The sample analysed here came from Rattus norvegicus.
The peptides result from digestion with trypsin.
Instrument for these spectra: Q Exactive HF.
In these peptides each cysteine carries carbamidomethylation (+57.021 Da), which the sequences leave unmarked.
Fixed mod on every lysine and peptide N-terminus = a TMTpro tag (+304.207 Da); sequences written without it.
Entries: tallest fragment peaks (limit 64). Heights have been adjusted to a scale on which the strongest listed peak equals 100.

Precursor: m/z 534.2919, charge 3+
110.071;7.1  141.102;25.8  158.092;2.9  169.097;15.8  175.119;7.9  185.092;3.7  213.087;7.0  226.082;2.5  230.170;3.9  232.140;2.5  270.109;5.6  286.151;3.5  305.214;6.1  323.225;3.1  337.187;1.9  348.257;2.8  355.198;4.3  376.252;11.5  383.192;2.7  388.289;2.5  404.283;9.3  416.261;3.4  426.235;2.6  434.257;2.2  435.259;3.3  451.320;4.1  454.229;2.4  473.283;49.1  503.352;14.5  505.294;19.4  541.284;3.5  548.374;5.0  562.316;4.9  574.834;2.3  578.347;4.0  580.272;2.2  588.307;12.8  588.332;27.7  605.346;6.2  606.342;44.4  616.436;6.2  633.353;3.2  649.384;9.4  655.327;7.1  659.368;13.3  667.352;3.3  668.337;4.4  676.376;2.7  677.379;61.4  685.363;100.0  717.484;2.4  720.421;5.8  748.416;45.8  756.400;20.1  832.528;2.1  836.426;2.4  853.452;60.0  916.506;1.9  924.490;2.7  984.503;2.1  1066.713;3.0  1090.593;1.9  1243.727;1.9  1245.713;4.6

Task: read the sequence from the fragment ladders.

The neutral mass calculated from the precursor m/z 534.2919 and charge 3+ is 1599.854 Da.

y series from the C-terminal end, starting value H2O + H+ (19.018):
y1 175.119: +156.101 = R
y2 232.140: +57.021 = G
y4 416.261: +184.121 = possibly A + L/I (order not shown)
y5 473.283: +57.022 = G
y6 588.307: +115.024 = D
y7 685.363: +97.056 = P
y8 756.400: +71.037 = A
y9 853.452: +97.052 = P
y10 924.490: +71.038 = A
Subtract the last y ion from the whole peptide (MH+): 676.37 = maybe W + W, after taking off the terminal +304.21

b fragments, read from the N-terminus, starting with one proton (1.007):
b1 376.252: +375.245 = A with the terminal +304.21
b2 505.294: +129.042 = E
b3 606.342: +101.048 = T
b4 677.379: +71.037 = A
b5 748.416: +71.037 = A
b7 916.506: +168.090 = possibly A + P (order not shown)

Combined: AETAAPAPDG[gap 184.121]GR. These steps give only the mass of each gap.

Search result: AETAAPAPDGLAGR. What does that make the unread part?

184.121 = LA (calculated 184.121)
The whole peptide comes to 1599.854 Da, against 1599.854 measured.

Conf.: firm
What each peak is:
- AP-CO internal, 141.102
- y1-NH3, 158.092
- AP internal, 169.097
- y1, 175.119
- PD-CO internal, 185.092
- PD internal, 213.087
- y2, 232.140
- PDG internal, 270.109
- y3-NH3, 286.151
- tag ion, 305.214
- APAP internal, 337.187
- a1, 348.257
- b1, 376.252
- PDGL internal, 383.192
- y4, 416.261
- PDGLA internal, 454.229
- y5, 473.283
- b2, 505.294
- a3, 578.347
- y6, 588.307
- b3-H2O, 588.332
- b3, 606.342
- a4, 649.384
- b4-H2O, 659.368
- y7-H2O, 667.352
- y7-NH3, 668.337
- b4, 677.379
- y7, 685.363
- a5, 720.421
- b5, 748.416
- y8, 756.400
- y9-NH3, 836.426
- y9, 853.452
- b7, 916.506
- y10, 924.490
Likely interfering peptide: VVITNLNGHTAR (3+, m/z 533.65): b2 503.352, y5 541.284, b3 616.436, y6 655.327, b4 717.484